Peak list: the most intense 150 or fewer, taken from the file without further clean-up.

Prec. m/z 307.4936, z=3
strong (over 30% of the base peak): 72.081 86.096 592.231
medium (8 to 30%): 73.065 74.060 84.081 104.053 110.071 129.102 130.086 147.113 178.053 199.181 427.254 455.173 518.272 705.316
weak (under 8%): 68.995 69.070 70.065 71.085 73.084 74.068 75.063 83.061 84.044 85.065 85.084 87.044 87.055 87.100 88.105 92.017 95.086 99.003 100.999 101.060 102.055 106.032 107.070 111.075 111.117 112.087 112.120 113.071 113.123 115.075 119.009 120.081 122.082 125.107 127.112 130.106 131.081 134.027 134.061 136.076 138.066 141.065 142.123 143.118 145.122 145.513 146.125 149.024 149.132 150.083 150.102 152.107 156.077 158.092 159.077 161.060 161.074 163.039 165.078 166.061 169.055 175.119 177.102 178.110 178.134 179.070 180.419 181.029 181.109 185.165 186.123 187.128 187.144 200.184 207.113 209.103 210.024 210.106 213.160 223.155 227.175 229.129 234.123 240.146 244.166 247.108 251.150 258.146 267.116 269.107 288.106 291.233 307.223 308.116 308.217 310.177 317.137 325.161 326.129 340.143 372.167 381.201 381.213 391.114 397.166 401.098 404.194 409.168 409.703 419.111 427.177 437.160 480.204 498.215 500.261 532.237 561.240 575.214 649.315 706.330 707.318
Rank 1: LTGMHAYK
Confidence: confident
Molecular formula: C41H65N11O11S
Precursor mass error: +0.4 ppm
Explained intensity: 42%
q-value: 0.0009
Observed mass: 919.459 Da
Peaks accounted for: 147.11 (y1), 74.06 (y1^2), 310.18 (y2), 381.21 (y3), 518.27 (y4), 649.32 (y5), 325.16 (y5^2), 706.33 (y6), 404.19 (y7^2), 129.10 (y1-H2O), 130.09 (y1-NH3), 500.26 (y4-H2O), 187.14 (a2), 244.17 (a3), 326.13 (internal GMH), 340.14 (internal MHA), 372.17 (internal HAY), 397.17 (internal GMHA), 427.18 (internal TGMH), 84.08 (imm. K-NH3), 86.10 (imm. L/I), 104.05 (imm. M), 110.07 (imm. H), 136.08 (imm. Y), 85.08 (imm. K-NH3 iso1), 87.10 (imm. L/I iso1), 88.11 (imm. L/I iso2), 111.08 (imm. H iso1), 130.11 (y1-H2O iso1)

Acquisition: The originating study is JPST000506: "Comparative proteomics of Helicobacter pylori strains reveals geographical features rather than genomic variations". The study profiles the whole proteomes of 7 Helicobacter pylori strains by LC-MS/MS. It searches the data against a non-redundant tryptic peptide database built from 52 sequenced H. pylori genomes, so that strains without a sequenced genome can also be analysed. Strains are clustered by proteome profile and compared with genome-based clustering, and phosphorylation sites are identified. Proteins were proteolysed with trypsin.